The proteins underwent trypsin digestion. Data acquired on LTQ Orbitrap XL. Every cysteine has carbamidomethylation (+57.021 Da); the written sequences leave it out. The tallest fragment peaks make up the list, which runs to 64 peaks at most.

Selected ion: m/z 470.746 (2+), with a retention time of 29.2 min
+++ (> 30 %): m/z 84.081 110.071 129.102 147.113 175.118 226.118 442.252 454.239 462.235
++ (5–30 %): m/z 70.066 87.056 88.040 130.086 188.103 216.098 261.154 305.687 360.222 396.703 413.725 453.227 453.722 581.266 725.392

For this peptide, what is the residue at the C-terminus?
Lysine (K).

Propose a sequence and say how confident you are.
NTDHLVNK
Confidence: very high, 99%

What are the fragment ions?
84.081 = imm K-NH3; 87.056 = a1; 88.040 = imm D; 110.071 = imm H; 129.102 = y1-H2O; 130.086 = y1-NH3; 147.113 = y1; 188.103 = a2; 216.098 = b2; 261.154 = y2; 305.687 = y5^2; 360.222 = y3; 413.725 = y7^2; 462.235 = prec-NH3^2; 581.266 = b5; 725.392 = y6

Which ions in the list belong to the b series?
b2 and b5.

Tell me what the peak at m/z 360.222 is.
At m/z 360.222: y3, corresponding to the last 3 residues (VNK), charge 1+.

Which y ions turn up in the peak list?
y1, y2, y3, y5, y6 and y7.

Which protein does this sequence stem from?
Periplasmic murein D-alanyl-D-alanine endopeptidase (pbpG, Q88GD0), residues 218 to 225.